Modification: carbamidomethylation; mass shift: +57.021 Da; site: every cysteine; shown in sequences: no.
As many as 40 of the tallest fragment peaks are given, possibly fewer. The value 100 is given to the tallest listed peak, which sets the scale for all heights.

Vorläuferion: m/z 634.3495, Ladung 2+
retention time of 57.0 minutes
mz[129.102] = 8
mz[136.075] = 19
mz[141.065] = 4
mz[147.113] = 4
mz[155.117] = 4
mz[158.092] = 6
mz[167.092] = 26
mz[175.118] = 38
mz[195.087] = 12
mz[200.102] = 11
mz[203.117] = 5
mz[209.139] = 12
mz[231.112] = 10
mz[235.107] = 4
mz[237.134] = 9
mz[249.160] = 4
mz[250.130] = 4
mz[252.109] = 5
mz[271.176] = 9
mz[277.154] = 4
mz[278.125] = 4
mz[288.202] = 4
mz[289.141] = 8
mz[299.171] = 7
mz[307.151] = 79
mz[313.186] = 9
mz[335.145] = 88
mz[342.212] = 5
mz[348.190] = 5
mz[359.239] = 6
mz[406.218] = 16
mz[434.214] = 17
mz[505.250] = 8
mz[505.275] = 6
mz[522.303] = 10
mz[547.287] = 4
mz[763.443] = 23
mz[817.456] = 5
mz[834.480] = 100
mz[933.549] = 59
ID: (+26.02)-GGGHVAQIYAIR
Conf.: 0.90
Modifications: an acetaldehyde adduct on the N-terminus | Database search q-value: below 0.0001 | Protein match: Small ribosomal subunit protein uS9 (RPS16, P62249) | Precursor neutral mass: 1266.684 Da | Order not shown by the fragments: G1-G2, G3-H4, Q7-I8
Fragment ions:
175.12	y1
288.20	y2
359.24	y3
522.30	y4
763.44	y6
834.48	y7
933.55	y8
141.07	b2
335.15	b4
434.21	b5
505.25	b6
547.29	b11^2+
158.09	y1-NH3
271.18	y2-NH3
342.21	y3-NH3
505.28	y4-NH3
817.46	y7-NH3
307.15	a4
406.22	a5
167.09	GH-CO internal
195.09	GH internal
200.10	AQ internal
209.14	HV-CO internal
235.11	YA internal
237.13	HV internal
249.16	IY-CO internal
252.11	GGH internal
277.15	IY internal
299.17	VAQ internal
313.19	AQI internal
348.19	IYA internal
136.08	imm. Y

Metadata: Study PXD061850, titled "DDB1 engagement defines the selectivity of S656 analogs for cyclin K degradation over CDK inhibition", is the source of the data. Biological source: Homo sapiens. The study characterises S656, a molecular glue degrader that drives CRL4-dependent degradation of cyclin K, found in a phenotypic screen of primary acute myeloid leukemia specimens. Whole-proteome mass spectrometry compared OCI-AML5 cells treated for 5 hours with 8 µM S656 or DMSO vehicle in biological triplicate. OCI-AML5 cells treated with DMSO or 8 µM S656 for 5 h, lysed in Triton X-100 buffer, trypsin digested; Q Exactive HF with FAIMS stepping six compensation voltages, m/z 540-661 window; PEAKS X Pro and DEP analysis. Sample conditions: strain: OCI-AML5; material: cells. Peptides were generated by digestion with trypsin. Instrument: Q Exactive HF; fragmentation: HCD.